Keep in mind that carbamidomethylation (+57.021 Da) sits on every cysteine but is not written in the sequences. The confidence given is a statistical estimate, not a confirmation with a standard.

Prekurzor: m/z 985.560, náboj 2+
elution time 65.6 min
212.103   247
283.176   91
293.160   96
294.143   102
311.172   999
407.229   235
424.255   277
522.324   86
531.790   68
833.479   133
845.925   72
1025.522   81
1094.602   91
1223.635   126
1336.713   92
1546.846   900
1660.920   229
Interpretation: NPVLPILEFNPVDLYVK
Reliability: fairly confident
Modifications: none; Chemical formula: C95H148N20O25; Calculated monoisotopic mass: 1969.0925 Da; Bond coverage: 8 of 16; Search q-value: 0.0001; Protein's organism: Nezara viridula; Observed mass: 1969.105 Da
Peak labels: 311.172 (b3) | 1546.846 (y13) | 424.255 (b4) | 212.103 (b2) | 407.229 (b4-NH3) | 833.479 (y7) | 1223.635 (y10) | 294.143 (b3-NH3) | 293.160 (b3-H2O) | 1336.713 (y11) | 283.176 (a3) | 1094.602 (y9) | 522.324 (y4)

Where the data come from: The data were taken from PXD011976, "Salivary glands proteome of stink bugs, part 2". The biological material was derived from Nezara viridula. Salivary glands from four mature females dissected, crushed and sonicated in extraction buffer; reduced, alkylated, cleaned up with a 2D Clean-Up Kit, digested in solution with trypsin; LC-MS/MS on Q Exactive Plus, positive ion mode. Experimental condition: material: salivary glands; sex and stage: mature female; extract: soluble protein extract, trypsin digest. The digestion used trypsin. Instrument = Q Exactive Plus.